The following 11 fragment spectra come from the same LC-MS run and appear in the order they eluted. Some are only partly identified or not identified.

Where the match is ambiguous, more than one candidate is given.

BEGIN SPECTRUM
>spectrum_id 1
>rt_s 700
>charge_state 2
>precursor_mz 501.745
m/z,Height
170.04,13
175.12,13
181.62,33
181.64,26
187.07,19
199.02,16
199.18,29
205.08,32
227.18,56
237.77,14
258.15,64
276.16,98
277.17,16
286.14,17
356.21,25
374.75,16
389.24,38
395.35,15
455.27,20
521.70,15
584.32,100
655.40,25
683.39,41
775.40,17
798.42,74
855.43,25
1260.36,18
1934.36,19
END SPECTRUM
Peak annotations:
mz,ion
205.08,y2
455.27,b4
584.32,b5
683.39,b6
798.42,b7
855.43,b8
187.07,y2-H2O
Potential peptides: {"RIGQEVDGE": "99%"}
Modifications: none; Formula: C40H67N13O17; Theoretical neutral mass: 1001.4778 Da; Bonds covered: 5 of 8; From protein: Small ribosomal subunit protein eS6A (RPS6A, P0CX37); Precursor neutral mass: 1001.475 Da

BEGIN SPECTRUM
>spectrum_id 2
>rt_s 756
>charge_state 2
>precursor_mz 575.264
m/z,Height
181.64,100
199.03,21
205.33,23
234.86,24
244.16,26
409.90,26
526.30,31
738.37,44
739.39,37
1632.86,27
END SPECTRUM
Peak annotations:
mz,ion
244.16,y2
526.30,y5
738.37,y7
Potential peptides: {"YTM(ox)PDPANPK": "85%"}
Modifications: oxidation on M3; Formula: C50H76N12O17S; Theoretical neutral mass: 1148.5172 Da; Bonds covered: 3 of 9; From protein: Aspartate--tRNA ligase, cytoplasmic (DPS1, P04802); Precursor neutral mass: 1148.513 Da

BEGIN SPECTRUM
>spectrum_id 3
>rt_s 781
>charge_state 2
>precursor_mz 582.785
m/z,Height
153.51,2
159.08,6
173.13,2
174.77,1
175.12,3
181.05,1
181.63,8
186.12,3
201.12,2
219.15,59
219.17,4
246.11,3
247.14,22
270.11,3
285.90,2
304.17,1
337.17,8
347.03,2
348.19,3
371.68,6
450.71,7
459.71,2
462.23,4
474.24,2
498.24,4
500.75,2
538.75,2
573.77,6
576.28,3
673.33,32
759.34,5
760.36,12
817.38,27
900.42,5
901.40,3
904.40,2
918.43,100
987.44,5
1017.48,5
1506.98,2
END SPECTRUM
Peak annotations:
mz,ion
175.12,y1
462.23,y4
576.28,y5
673.33,y6
337.17,y6²⁺
817.38,y8
918.43,y9
1017.48,y10
247.14,b2
348.19,b3
760.36,b8
371.68,y7-H2O²⁺
900.42,y9-H2O
901.40,y9-NH3
450.71,y9-H2O²⁺
474.24,b5-H2O
219.15,a2
573.77,precursor-H2O²⁺
159.08,int. TG
173.13,int. VT-CO
201.12,int. VT
246.11,int. TGS
Potential peptides: {"FVTGSPNGTER": "99%"}
Modifications: none; Formula: C49H77N15O18; Theoretical neutral mass: 1163.5571 Da; Bonds covered: 8 of 10; From protein: Glucokinase-1 (GLK1, P17709); Precursor neutral mass: 1163.555 Da

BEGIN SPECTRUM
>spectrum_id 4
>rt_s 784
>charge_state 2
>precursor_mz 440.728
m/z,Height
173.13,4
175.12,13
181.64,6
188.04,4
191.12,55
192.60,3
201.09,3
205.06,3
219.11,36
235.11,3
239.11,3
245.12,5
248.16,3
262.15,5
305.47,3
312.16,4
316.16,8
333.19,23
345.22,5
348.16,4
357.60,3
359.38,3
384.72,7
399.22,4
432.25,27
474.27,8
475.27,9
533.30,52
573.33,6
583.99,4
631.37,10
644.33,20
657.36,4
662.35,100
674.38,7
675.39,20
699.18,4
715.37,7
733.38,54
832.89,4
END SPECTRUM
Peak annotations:
mz,ion
175.12,y1
262.15,y2
333.19,y3
432.25,y4
533.30,y5
662.35,y6
733.38,y7
219.11,b2
348.16,b3
245.12,y2-NH3
316.16,y3-NH3
644.33,y6-H2O
715.37,y7-H2O
191.12,a2
201.09,int. AE
Potential peptides: {"FAETVASR": "99%"}
Modifications: none; Formula: C38H61N11O13; Theoretical neutral mass: 879.4450 Da; Bonds covered: 7 of 7; From protein: Synaptobrevin homolog YKT6 (YKT6, P36015); Precursor neutral mass: 879.441 Da

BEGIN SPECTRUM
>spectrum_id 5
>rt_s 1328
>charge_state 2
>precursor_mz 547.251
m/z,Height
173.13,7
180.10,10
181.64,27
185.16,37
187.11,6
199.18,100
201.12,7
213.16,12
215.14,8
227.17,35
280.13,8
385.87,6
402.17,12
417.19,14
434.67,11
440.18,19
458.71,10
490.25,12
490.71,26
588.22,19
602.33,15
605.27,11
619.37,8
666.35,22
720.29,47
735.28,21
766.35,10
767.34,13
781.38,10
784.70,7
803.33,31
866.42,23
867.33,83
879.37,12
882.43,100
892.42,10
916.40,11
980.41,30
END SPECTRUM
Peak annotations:
mz,ion
280.13,y2
417.19,y3
605.27,y5
720.29,y6
867.33,y7
980.41,y8
490.71,y8²⁺
227.17,b2
803.33,y7-CH4SO
458.71,y8-CH4SO²⁺
199.18,a2
Potential peptides: {"ILM(ox)DSTHFN": "99%"}
Modifications: oxidation on M3; Formula: C47H72N12O16S; Theoretical neutral mass: 1092.4910 Da; Bonds covered: 6 of 8; From protein: V-type proton ATPase subunit H (VMA13, P41807); Precursor neutral mass: 1092.487 Da

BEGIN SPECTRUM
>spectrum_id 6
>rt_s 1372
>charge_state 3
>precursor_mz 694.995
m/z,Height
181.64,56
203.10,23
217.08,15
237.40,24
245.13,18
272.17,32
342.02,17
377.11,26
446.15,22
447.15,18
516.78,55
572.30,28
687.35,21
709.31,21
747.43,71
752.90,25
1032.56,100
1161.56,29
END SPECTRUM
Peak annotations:
mz,ion
272.17,y2
747.43,y6
1032.56,y9
516.78,y9²⁺
203.10,b2
572.30,y10-H2O²⁺
687.35,y12-H2O²⁺
377.11,int. NDM(ox)
Potential peptides: {"TTNDM(ox)ITEEPTSPHQIPR": "90%"}
Modifications: oxidation on M5; Formula: C86H139N25O33S; Theoretical neutral mass: 2081.9688 Da; Bonds covered: 4 of 17; From protein: Glycogen phosphorylase (GPH1, P06738); Precursor neutral mass: 2081.963 Da

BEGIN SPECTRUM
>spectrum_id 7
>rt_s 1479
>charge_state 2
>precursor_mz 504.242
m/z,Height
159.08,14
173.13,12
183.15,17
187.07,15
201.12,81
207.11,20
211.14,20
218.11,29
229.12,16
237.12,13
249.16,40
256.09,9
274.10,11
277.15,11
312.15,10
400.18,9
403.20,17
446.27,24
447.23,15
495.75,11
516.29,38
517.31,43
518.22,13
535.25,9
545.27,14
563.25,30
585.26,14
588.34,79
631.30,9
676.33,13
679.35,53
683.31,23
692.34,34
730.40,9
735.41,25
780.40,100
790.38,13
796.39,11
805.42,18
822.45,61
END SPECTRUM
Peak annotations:
mz,ion
218.11,y2
277.15,b2
563.25,b5
676.33,b6
790.38,b7
249.16,a2
Potential peptides: {"IYGDNINAQ": "55%"}
Precursor neutral mass: 1006.469 Da

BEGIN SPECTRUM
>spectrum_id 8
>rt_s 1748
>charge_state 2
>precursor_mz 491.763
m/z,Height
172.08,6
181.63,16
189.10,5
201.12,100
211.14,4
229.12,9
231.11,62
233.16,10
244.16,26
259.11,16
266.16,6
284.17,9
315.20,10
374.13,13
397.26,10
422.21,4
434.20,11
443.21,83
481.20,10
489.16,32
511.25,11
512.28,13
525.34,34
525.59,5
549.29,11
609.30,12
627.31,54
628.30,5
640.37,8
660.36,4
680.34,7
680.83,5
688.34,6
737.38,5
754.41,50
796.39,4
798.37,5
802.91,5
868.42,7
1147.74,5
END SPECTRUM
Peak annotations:
mz,ion
244.16,y2
315.20,y3
525.34,y5
640.37,y6
754.41,y7
229.12,b2
737.38,y7-NH3
201.12,a2
Potential peptides: {"DINDPLAPK": "99%"}
Modifications: none; Formula: C43H71N11O15; Theoretical neutral mass: 981.5131 Da; Bonds covered: 5 of 8; From protein: Inorganic pyrophosphatase (IPP1, P00817); Precursor neutral mass: 981.511 Da

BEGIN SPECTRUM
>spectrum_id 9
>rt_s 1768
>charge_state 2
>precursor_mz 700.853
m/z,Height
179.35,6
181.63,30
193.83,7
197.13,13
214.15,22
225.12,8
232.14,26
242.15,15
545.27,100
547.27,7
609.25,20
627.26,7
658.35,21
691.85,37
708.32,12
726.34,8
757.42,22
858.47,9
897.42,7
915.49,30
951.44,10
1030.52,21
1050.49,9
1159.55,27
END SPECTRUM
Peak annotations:
mz,ion
232.14,y2
545.27,y5
658.35,y6
757.42,y7
858.47,y8
915.49,y9
1030.52,y10
1159.55,y11
242.15,b2
225.12,b2-NH3
627.26,b6-NH3
214.15,a2
691.85,precursor-H2O²⁺
Potential peptides: {"QLEDGTVIPTDGR": "99%"}
Modifications: none; Formula: C58H97N17O23; Theoretical neutral mass: 1399.6943 Da; Bonds covered: 8 of 12; From protein: Plasma membrane ATPase 1 (PMA1, P05030); Precursor neutral mass: 1399.691 Da

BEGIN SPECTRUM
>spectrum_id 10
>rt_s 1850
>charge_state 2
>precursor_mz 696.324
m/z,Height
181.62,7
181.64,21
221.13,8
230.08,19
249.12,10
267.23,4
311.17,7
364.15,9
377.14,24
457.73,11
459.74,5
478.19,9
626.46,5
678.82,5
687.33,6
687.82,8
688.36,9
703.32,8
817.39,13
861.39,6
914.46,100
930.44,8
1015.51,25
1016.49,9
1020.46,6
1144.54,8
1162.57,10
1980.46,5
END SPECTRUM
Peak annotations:
mz,ion
688.36,y6
914.46,y8
457.73,y8²⁺
1015.51,y9
1162.57,y10
230.08,b2
377.14,b3
478.19,b4
221.13,int. FT-CO
249.12,int. FT
364.15,int. DFT
Potential peptides: {"NDFTPEEEAAIR": "85%"}
Modifications: none; Formula: C59H90N16O23; Theoretical neutral mass: 1390.6365 Da; Bonds covered: 4 of 11; From protein: Suppressor of kinetochore protein 1 (SKP1, P52286); Precursor neutral mass: 1390.633 Da

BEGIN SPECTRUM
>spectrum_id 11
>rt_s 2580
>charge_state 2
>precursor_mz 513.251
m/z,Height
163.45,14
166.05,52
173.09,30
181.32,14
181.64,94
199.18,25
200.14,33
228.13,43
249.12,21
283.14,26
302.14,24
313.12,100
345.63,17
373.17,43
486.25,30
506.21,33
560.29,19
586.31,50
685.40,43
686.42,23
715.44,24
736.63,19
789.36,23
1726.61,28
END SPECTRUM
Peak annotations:
mz,ion
166.05,y1
313.12,y2
173.09,b2
302.14,b3
373.17,b4
486.25,b5
249.12,y2-CH4SO
Potential peptides: {"TAEAIVQFM(ox)": "99%"}
Modifications: oxidation on M9; Formula: C45H72N10O15S; Theoretical neutral mass: 1024.4899 Da; Bonds covered: 6 of 8; From protein: Protein disulfide-isomerase (PDI1, P17967); Precursor neutral mass: 1024.487 Da

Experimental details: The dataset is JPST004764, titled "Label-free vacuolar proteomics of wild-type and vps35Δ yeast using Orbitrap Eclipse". Organism: Saccharomyces cerevisiae. The study asks which proteins, especially retromer cargoes, accumulate in the vacuole when the retromer subunit Vps35 is missing. Vacuoles were isolated from wild-type and vps35 deletion budding yeast grown to stationary phase and compared by label-free proteomics. Recorded for this sample: strain: BY4741; material: isolated vacuoles; genotype: wild type; time: stationary phase. Protease: trypsin. Tandem mass spectra were obtained on Orbitrap Eclipse by means of HCD fragmentation.